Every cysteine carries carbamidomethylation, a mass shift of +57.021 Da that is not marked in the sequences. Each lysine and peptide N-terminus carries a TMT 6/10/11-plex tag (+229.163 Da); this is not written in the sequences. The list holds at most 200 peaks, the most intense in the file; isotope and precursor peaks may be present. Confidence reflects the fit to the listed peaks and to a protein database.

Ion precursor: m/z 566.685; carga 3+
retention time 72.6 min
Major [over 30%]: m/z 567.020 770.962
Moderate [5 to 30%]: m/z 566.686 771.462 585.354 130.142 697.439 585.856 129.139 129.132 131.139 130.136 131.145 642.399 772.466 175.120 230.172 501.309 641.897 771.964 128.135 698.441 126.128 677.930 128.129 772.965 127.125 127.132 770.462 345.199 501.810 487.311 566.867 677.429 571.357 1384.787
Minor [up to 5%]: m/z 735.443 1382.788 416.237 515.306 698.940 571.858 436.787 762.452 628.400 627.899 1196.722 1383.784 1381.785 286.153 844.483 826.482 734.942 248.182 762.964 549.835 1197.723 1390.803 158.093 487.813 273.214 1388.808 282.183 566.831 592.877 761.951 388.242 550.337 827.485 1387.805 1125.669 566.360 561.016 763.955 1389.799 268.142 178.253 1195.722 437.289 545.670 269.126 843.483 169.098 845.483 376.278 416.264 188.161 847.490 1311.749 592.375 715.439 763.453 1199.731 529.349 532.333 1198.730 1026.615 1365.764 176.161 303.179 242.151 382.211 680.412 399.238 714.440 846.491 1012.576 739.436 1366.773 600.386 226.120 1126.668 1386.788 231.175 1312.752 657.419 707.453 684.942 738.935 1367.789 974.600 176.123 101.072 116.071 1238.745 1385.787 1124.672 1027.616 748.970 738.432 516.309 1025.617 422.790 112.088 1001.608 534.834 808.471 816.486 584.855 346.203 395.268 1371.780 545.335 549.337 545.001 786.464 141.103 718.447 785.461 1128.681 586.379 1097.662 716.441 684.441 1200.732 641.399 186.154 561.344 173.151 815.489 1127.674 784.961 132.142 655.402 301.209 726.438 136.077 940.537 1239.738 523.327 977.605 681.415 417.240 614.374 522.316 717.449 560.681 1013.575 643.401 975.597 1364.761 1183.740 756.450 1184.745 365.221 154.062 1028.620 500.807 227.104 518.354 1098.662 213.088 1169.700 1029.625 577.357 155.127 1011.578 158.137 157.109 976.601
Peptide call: DAVKEPALLQR
P(correct): 0.99
Other possibilities: none in contention
Chemical formula: C70[13C]8H134N18[15N]2O21
Monoisotopic mass: 1697.0241 Da
Matched intensity: 50%
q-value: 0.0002
Protein match: DEAD/DEAH box helicase domain protein (Dhaf_3073, B8G035)
Residues: 734-744
Organism: Desulfitobacterium hafniense
Residues whose order the peaks leave open: none
Ion assignments: Q immonium (101.072), R-NH3 immonium (112.088), reporter (126.128), reporter (127.125), reporter (127.132), reporter (128.129), reporter (128.135), reporter (129.132), reporter (129.139), reporter (130.136), reporter (130.142), reporter (131.139), reporter (131.145), reporter M+1 (132.142), internal PA-CO (141.103), y1-H2O (157.109), y1-NH3 (158.093), internal PA (169.098), y1 (175.120), y1 M+1 (176.123), internal EP (227.104), cleaved tag (230.172), cleaved tag M+1 (231.175), internal LQ (242.151), internal PAL (282.183), y2-NH3 (286.153), y2 (303.179), b1 (345.199), b1 M+1 (346.203), a2 (388.242), internal PALL (395.268), y3-NH3 (399.238), b2 (416.237), y3 (416.264), b2 M+1 (417.240), b4++ (436.787), b4++ M+1 (437.289), a3 (487.311), b5++ (501.309), b5++ M+1 (501.810), b3 (515.306), b3 M+1 (516.309), internal PALLQ (523.327), y4 (529.349), b6++ (549.835), b6++ M+1 (550.337), precursor-H2O+++ (560.681), precursor-NH3+++ (561.016), precursor+++ (566.686), b7++ (585.354), b7++ M+1 (585.856), internal VKE (586.379), y8++ (592.375), y8++ M+1 (592.877), y5 (600.386), b8++ (641.897), b8++ M+1 (642.399), internal KEPA (655.402), internal AVKE (657.419), y10++ (677.429), y6-NH3 (680.412), y6-NH3 M+1 (681.415), y6 (697.439), y6 M+1 (698.441), y7-H2O (808.471), y7 (826.482), y7 M+1 (827.485), b5 (1001.608), b7 (1169.700), y8 (1183.740), y8 M+1 (1184.745)

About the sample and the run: Organism(s): Desulfitobacterium hafniense DCB-2. Cell pellets sonicated, SDS-solubilised, FASP digestion with Lys-C/trypsin, TMT10plex labelling, pooled, OFF-Gel fractionation into 12 fractions; nano RP C18 LC on Orbitrap Fusion Lumos, top-speed DDA with HCD. The sample: strain: DCB-2; material: cells; extract: OFF-Gel peptide fraction; fraction: 07. Cleaved with trypsin. Fragmentation: HCD; instrument: Orbitrap Fusion Lumos.